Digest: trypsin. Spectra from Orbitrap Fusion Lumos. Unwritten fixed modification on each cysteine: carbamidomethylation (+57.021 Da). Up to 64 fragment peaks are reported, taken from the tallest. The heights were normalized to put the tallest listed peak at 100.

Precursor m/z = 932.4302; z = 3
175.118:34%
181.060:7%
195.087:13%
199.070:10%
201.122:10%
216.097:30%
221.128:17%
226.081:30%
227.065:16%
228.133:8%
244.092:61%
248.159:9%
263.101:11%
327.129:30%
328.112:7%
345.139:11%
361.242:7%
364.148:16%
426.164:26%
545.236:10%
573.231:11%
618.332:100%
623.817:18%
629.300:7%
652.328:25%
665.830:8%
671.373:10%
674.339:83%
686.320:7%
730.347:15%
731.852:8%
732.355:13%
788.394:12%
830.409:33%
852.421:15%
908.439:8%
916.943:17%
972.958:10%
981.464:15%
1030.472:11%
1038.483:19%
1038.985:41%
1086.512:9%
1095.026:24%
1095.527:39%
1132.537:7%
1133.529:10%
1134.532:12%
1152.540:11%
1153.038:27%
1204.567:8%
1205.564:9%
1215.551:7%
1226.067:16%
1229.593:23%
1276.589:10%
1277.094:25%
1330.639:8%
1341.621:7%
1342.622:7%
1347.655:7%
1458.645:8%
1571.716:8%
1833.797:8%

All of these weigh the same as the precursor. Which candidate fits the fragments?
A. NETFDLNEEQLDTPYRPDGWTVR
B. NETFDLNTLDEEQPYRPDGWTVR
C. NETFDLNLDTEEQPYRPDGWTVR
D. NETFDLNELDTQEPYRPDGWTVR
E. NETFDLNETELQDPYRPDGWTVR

It's A: NETFDLNEEQLDTPYRPDGWTVR.

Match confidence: confident
Assigned peaks: 175.12: y1; 618.33: y5; 830.41: y7; 623.82: y10++; 674.34: y11++; 731.85: y12++; 788.39: y13++; 852.42: y14++; 916.94: y15++; 981.46: y16++; 1038.48: y17++; 1095.03: y18++; 1152.54: y19++; 1226.07: y20++; 1276.59: y21++; 244.09: b2; 345.14: b3; 1132.54: y9-NH3; 1229.59: y10-NH3; 1330.64: y11-NH3; 665.83: y11-NH3++; 908.44: y15-NH3++; 972.96: y16-NH3++; 1086.51: y18-NH3++; 226.08: b2-H2O; 227.07: b2-NH3; 327.13: b3-H2O; 328.11: b3-NH3; 216.10: a2; 201.12: internal TV; 228.13: internal LN; 263.10: internal FD; 364.15: internal TFD; 629.30: internal PYRPD; 686.32: internal PYRPDG; 732.36: y12++ iso1; 1038.99: y17++ iso1; 1095.53: y18++ iso1; 1153.04: y19++ iso1; 1277.09: y21++ iso1